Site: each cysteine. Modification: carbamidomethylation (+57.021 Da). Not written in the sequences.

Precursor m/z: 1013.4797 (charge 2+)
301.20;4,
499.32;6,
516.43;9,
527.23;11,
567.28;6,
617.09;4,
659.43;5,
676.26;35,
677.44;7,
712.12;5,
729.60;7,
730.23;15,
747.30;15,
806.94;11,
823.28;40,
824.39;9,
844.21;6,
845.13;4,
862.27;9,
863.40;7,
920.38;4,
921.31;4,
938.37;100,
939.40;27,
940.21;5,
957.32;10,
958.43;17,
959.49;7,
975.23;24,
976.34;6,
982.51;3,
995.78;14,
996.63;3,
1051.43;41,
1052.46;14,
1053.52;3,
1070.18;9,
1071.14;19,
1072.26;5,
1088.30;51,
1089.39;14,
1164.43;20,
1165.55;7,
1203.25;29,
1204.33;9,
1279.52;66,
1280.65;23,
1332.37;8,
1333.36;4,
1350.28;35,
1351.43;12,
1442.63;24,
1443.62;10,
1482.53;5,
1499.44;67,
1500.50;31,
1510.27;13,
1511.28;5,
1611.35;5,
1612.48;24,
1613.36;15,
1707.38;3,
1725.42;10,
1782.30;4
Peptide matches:
1. ANDILGYDLLDFCTNGPK (confidence 99%)
PTMs: only the fixed ones | Theoretical neutral mass: 2024.9513 Da | Intensity explained: 86% | Bonds covered: 11 of 17 | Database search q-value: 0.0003 | Residues whose order the peaks leave open: A1-I4, T14-N15, G16-K18
Fragment ions: 938.37 (y8), 1499.44 (y13), 1279.52 (y11), 1088.30 (b10), 1051.43 (y9), 823.28 (y7), 676.26 (y6), 1350.28 (b12), 1500.50 (y13 isotope), 1203.25 (b11), 939.40 (y8 isotope), 1442.63 (y12), 975.23 (b9), 1612.48 (y14), 1280.65 (y11 isotope), 1164.43 (y10), 958.43 (b9-NH3), 1613.36 (y14 isotope), 730.23 (b7-NH3), 747.30 (b7), 1052.46 (y9 isotope), 1089.39 (b10 isotope), 1351.43 (b12 isotope), 527.23 (b5), 806.94 (y14^2+), 957.32 (b9-H2O), 1725.42 (b15 or y15), 1443.62 (y12 isotope), 862.27 (b8), 516.43 (y5), 1204.33 (b11 isotope), 824.39 (y7 isotope), 1332.37 (b12-H2O), 1165.55 (y10 isotope), 677.44 (y6 isotope), 959.49 (b9-NH3 isotope), 844.21 (b8-H2O), 567.28 (b6-NH3), 976.34 (b9 isotope), 920.38 (y8-H2O), 301.20 (y3)

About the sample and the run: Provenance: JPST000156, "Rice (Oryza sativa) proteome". The sample originates from Oryza sativa. Sample conditions: material: undifferentiated cultured cells; extract: tryptic digest; fraction: IEF fraction 1. Proteins were proteolysed with trypsin. Instrument used: LTQ Orbitrap. The fragment scans are low resolution (about ±0.5 m/z).